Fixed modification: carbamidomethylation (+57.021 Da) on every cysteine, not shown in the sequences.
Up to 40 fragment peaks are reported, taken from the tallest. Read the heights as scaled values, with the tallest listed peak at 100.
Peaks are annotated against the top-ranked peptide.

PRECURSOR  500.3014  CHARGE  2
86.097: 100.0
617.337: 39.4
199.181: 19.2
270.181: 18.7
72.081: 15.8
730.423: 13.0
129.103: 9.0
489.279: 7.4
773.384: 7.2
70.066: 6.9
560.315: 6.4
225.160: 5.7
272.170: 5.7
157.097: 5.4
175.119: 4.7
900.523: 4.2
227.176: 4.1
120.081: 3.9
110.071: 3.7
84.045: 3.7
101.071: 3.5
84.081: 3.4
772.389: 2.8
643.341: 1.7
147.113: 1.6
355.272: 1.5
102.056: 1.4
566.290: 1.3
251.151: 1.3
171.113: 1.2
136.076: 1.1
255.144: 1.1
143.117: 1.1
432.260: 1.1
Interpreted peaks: 72.081 V immonium; 86.097 L/I immonium; 129.103 a2; 143.117 int(GL-CO); 157.097 b2; 171.113 int(GL); 175.119 y1; 199.181 int(LI-CO); 227.176 int(LI); 270.181 b3; 432.260 y4; 489.279 y5; 560.315 y6; 617.337 y7; 730.423 y8; 900.523 y10
Proposed peptides:
1. VGLIGAGGISR: 0.99
Calculated monoisotopic mass: 998.5873 Da
Precursor mass error: +1.0 ppm
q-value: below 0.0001
Measured neutral mass: 998.588 Da

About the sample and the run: The sample under study is from Microbacterium sp. Sample details: strain: HG3. Cleaved with trypsin. Instrument for these spectra: Q Exactive HF.